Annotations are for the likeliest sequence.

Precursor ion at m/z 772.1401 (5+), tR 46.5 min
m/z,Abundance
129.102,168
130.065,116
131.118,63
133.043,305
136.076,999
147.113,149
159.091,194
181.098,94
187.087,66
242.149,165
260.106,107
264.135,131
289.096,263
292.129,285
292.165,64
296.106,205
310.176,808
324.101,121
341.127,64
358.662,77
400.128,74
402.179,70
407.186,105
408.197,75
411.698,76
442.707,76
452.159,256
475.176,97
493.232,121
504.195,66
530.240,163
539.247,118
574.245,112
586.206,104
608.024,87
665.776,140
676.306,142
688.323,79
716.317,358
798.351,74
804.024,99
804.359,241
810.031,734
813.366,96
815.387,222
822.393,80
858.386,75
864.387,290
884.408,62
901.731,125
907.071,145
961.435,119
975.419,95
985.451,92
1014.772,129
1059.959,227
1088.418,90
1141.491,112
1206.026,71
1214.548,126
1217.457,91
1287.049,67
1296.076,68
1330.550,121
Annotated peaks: 147.113 [y1 +K] | 310.176 [y2 +Y] | 539.247 [y5 +GGD] | 676.306 [y6 +H] | 813.366 [y7 +H] | 407.186 [y7++] | 1088.418 [y9 +C[Carbamidomethyl]D] | 1217.457 [y10 +E] | 1330.550 [y11 +L] | 665.776 [y11++] | 1214.548 [y20++] | 810.031 [y20+++] | 1296.076 [y21++ +Y] | 864.387 [y21+++] | 907.071 [y22+++ +Q] | 961.435 [y23+++ +Y] | 1014.772 [y24+++ +C[Carbamidomethyl]] | 242.149 [b2 +IQ] | 402.179 [b3 +C[Carbamidomethyl]] | 530.240 [b5 +GA] | 716.317 [b6 +W] | 815.387 [b7 +V] | 975.419 [b8 +C[Carbamidomethyl]] | 129.102 [y1-H2O] | 292.165 [y2-H2O] | 1206.026 [y20-NH3++] | 688.323 [a6] | 260.106 [internal VC[Carbamidomethyl]] | 264.135 [internal YQ-CO] | 289.096 [internal QC[Carbamidomethyl]] | 292.129 [internal YQ] | 296.106 [internal C[Carbamidomethyl]Y-CO] | 324.101 [internal C[Carbamidomethyl]Y] | 452.159 [internal C[Carbamidomethyl]YQ] | 475.176 [internal C[Carbamidomethyl]GAW] | 133.043 [imm(C(cam))] | 136.076 [imm(Y)] | 159.091 [imm(W)]
Matches:
1. IQC[Carbamidomethyl]GAWVC[Carbamidomethyl]YQYPGYRGYQYILEC[Carbamidomethyl]DHHGGDYK, probability 0.99
Molecular formula: C173H238N46O50S3; Share of listed intensity explained: 76%; Bonds covered: 17 of 30; Protein's organism: Bos taurus

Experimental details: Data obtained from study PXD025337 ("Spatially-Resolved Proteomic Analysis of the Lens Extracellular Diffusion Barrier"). Organism: Bos taurus. Proteolytic enzyme: trypsin. Instrument: Q Exactive Plus (fragmentation by HCD).